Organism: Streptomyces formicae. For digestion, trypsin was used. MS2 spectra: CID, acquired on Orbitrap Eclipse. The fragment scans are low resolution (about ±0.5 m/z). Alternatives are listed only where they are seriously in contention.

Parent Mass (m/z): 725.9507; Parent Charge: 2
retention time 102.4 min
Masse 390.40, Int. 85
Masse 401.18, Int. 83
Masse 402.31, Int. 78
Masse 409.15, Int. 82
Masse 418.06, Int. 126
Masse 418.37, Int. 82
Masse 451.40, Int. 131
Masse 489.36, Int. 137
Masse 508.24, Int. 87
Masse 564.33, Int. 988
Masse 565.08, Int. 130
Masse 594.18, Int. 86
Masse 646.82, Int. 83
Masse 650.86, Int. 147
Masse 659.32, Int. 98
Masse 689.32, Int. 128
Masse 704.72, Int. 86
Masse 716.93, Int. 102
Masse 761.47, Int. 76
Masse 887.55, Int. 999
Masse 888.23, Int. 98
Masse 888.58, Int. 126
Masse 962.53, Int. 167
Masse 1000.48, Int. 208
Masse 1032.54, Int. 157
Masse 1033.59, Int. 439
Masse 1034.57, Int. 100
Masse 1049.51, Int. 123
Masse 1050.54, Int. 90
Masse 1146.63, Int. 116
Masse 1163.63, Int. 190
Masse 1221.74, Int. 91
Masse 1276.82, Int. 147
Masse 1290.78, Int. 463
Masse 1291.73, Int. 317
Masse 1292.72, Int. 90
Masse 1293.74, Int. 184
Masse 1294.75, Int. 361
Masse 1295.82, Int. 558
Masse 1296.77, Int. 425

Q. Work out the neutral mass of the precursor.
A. Evaluating 2 × (m/z − 1.00728) gives 1449.887 Da.

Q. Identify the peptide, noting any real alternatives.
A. (tmtpro)-LAGIIDLYIR, 0.99

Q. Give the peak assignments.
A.
a1	390.40
b1	418.37
y3	451.40
b2	489.36
y4	564.33
b4	659.32
parent-H2O++	716.93
b6	887.55
y8	962.53
b7	1000.48
y9	1033.59
y9 isotope	1034.57
b8	1163.63
b9	1276.82

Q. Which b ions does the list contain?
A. b1, b2, b4, b6, b7, b8 and b9.

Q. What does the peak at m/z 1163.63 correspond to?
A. Ion b8 is the peak at m/z 1163.63: the first 8 residues (LAGIIDLY), charge 1+.

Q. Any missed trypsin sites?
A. No site was missed.